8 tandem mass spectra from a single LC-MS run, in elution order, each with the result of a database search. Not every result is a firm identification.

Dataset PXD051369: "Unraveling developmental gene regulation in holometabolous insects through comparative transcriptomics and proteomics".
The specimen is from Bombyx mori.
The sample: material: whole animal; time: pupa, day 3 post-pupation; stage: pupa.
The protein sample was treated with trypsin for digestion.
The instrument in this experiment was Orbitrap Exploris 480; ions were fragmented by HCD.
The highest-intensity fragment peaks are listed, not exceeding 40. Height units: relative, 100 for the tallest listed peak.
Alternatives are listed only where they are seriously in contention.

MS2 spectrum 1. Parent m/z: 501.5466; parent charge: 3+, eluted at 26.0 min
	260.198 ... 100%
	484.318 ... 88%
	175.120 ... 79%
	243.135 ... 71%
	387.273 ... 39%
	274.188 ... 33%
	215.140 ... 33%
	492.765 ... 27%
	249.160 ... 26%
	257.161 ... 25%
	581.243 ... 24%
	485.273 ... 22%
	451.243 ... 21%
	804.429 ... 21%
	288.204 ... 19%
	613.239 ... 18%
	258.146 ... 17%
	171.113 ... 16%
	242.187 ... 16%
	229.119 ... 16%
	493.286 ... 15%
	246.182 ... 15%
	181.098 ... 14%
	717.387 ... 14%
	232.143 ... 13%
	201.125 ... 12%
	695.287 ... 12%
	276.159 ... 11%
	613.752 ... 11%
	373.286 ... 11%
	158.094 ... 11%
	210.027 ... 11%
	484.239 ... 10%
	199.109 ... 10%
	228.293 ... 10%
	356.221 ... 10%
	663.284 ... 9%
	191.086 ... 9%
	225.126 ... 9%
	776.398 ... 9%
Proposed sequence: no reliable match

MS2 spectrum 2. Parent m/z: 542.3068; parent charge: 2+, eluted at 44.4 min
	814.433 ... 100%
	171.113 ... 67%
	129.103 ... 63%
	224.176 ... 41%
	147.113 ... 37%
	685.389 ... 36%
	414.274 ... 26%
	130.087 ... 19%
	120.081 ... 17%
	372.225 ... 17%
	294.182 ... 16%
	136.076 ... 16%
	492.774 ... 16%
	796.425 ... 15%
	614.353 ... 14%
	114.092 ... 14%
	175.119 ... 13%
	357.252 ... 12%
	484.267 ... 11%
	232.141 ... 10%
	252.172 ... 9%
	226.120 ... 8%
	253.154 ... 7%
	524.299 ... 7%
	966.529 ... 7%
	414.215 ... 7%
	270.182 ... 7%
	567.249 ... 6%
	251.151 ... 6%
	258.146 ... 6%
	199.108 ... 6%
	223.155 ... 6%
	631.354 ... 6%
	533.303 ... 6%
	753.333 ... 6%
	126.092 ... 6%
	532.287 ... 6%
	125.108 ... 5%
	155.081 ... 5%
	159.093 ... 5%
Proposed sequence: [Acetyl]-VKEAAEGPLK
Conf.: possible, 50%
Close rivals: VK[Acetyl]EAAEGPLK, unlikely, 35%
Explained peaks, taking the likeliest candidate: a1 at 114.092, y1-H2O at 129.103, y1-NH3 at 130.087, y1 at 147.113, int(GP) at 155.081, b2-H2O at 252.172, b2-NH3 at 253.154, int(KE) at 258.146, b2 at 270.182, y3 at 357.252, y4 at 414.274, precursor-H2O++ at 533.303, y6 at 614.353, y7 at 685.389, y8-H2O at 796.425, y8 at 814.433

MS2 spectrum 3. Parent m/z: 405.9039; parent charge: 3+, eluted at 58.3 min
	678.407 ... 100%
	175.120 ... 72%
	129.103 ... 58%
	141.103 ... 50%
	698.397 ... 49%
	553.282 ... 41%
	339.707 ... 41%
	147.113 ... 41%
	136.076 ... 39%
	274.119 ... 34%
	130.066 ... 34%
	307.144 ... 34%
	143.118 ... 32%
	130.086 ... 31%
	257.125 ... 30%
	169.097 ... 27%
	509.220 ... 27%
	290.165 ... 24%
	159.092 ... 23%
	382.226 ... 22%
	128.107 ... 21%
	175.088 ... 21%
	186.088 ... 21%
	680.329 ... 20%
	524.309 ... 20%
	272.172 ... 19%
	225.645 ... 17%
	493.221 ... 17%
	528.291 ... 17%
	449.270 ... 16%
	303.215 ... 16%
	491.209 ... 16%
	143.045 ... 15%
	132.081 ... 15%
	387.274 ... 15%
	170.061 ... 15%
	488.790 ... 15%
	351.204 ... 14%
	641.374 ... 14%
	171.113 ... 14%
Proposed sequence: APAANLPH[Carbamidomethyl]VLR
Conf.: likely, 75%
Explained peaks: a2 at 141.103, b2 at 169.097, y1 at 175.120, int(AAN) at 257.125, y5++ at 339.707, y10+++ at 382.226, y3 at 387.274, y8++ at 488.790, y9++ at 524.309, y5 at 678.407

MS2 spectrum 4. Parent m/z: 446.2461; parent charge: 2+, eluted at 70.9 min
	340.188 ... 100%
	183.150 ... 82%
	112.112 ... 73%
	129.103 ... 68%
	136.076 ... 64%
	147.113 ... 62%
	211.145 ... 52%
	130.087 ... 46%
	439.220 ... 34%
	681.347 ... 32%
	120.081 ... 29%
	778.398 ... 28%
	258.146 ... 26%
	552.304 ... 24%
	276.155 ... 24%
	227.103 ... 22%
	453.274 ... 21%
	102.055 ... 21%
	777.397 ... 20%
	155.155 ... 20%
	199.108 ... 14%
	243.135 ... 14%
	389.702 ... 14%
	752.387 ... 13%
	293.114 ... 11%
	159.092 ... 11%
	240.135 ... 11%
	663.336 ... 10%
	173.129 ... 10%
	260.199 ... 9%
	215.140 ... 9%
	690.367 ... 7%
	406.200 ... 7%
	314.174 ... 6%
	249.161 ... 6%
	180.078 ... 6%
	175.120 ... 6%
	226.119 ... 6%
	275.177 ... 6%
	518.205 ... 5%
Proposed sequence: [Delta:H(2)C(2)]-IAELYEK
Conf.: probable, 85%
Modifications: an acetaldehyde adduct on the N-terminus | Mass error: +3.0 ppm | Cleavages seen: 6 of 6 | Order not fixed by the main ion series: none
Explained peaks: imm. E at 102.055, a1 at 112.112, y1-H2O at 129.103, y1-NH3 at 130.087, imm. Y at 136.076, y1 at 147.113, a2 at 183.150, b2 at 211.145, int(EL-CO) at 215.140, int(EL) at 243.135, y2-H2O at 258.146, y2 at 276.155, int(YE) at 293.114, int(AEL) at 314.174, b3 at 340.188, int(ELY) at 406.200, y3 at 439.220, b4 at 453.274, y4 at 552.304, y5-H2O at 663.336, y5 at 681.347, y6 at 752.387

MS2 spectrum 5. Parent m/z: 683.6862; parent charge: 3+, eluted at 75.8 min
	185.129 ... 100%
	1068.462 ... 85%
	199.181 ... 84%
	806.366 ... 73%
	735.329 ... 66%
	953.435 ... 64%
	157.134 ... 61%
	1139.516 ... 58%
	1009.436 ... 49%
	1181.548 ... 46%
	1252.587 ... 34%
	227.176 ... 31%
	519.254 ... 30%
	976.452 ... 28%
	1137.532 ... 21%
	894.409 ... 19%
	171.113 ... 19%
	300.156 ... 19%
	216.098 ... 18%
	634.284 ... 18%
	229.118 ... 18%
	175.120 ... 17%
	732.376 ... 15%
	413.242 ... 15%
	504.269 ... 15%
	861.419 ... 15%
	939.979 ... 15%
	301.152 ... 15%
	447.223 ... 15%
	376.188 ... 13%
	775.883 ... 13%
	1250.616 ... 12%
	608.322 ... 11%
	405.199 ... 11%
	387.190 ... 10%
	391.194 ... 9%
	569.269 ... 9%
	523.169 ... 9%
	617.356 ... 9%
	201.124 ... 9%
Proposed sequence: AVTNLSNVLKN[Deamidated]GNDNFTAR
Conf.: confident, 98%
Modifications: deamidation on N11 | Formula: C86H141N27O31 | Mass error: +3.9 ppm | Cleavages seen: 8 of 18 | Order not fixed by the main ion series: A1-V2, T3-L5, S6-V8, G12-D14, N15-A18
Explained peaks: b2 at 171.113, y1 at 175.120, y10++ at 569.269, y5 at 608.322, y14++ at 775.883, y8 at 894.409, y17++ at 939.979, y9 at 1009.436, y10 at 1137.532, y11 at 1250.616

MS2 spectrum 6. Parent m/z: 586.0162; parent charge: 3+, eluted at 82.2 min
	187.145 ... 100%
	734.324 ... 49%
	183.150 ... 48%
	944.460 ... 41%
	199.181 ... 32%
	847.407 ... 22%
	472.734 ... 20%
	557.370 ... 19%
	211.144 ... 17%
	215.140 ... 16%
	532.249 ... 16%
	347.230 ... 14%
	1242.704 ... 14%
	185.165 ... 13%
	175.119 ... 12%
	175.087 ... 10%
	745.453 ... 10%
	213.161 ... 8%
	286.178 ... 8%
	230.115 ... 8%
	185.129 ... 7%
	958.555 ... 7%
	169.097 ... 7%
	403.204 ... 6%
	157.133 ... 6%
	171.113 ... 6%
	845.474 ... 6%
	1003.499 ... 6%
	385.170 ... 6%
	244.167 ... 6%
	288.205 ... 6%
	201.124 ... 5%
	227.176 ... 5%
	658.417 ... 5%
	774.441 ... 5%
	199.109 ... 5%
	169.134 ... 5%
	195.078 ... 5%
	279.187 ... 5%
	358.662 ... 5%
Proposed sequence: TIAVKPTADLSTPISLK at M+1
Conf.: probable, 90%
Modifications: none | Formula: C79H139N19O25 | Cleavages seen: 7 of 16 | Species: Bombyx mori | Order not fixed by the main ion series: T1-I2, V4-K5, P6-L10, P13-I14, S15-K17
Explained peaks: a2 at 187.145, b2 at 215.140, y5++ at 279.187, b3 at 286.178, y3 at 347.230, y5 at 557.370, y6 at 658.417, y7 at 745.453, y12 at 1242.704

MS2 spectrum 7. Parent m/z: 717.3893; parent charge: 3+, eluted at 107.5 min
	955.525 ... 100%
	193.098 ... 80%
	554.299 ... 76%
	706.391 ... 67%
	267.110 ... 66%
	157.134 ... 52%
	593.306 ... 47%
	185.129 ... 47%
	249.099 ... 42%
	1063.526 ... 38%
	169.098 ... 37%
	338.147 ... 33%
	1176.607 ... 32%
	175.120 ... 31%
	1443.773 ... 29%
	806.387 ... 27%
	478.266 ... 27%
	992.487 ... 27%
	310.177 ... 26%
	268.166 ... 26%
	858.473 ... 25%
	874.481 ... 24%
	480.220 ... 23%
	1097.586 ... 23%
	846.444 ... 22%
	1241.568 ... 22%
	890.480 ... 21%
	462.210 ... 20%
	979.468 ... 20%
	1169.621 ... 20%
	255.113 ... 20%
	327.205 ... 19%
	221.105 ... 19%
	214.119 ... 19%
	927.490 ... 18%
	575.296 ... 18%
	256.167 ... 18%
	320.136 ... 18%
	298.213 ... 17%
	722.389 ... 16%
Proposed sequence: EHAAALLPAVLASVHDPFYK at M+1
Conf.: confident, 99%
Modifications: none | Formula: C101H153N25O27 | Cleavages seen: 12 of 19 | Species: Bombyx mori | Order not fixed by the main ion series: E1-H2, P8-A9, S13-V14, H15-D16, P17-F18, Y19-K20
Explained peaks: int(AL-CO) at 157.134, int(PA) at 169.098, int(AL) at 185.129, int(AAA) at 214.119, b2-H2O at 249.099, int(AAL) at 256.167, b2 at 267.110, int(PAV) at 268.166, int(ALL) at 298.213, y2 at 310.177, b3-H2O at 320.136, int(AAAL) at 327.205, b3 at 338.147, b5-H2O at 462.210, b5 at 480.220, y4 at 554.299, b6-H2O at 575.296, b6 at 593.306, b7 at 706.391, y13++ at 722.389, y6 at 806.387, b9 at 874.481, y8 at 992.487, y9 at 1063.526, y10 at 1176.607, y13 at 1443.773

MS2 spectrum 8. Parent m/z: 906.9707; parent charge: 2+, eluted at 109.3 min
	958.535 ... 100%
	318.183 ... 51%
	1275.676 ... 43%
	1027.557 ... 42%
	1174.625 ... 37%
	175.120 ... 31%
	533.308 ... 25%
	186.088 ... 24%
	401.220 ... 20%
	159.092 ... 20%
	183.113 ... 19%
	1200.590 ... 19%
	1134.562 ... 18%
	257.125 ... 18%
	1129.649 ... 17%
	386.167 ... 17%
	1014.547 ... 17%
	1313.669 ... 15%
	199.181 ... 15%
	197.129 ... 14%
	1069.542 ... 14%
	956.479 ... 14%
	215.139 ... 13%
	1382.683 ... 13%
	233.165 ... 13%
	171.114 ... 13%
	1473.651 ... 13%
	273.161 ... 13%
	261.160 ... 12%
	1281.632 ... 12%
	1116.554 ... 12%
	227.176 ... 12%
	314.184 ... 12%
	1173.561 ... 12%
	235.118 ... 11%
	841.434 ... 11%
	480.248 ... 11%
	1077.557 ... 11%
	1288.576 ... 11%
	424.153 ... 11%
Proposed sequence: LGFLTFC[Carbamidomethyl]P[Oxidation]TNLGTTVR
Conf.: unlikely, 35%
Explained peaks: b2 at 171.114, y1 at 175.120, b3 at 318.183, y5 at 533.308, y15-H2O++ at 841.434, y10-H2O at 1116.554, y10 at 1134.562, y11 at 1281.632, y12 at 1382.683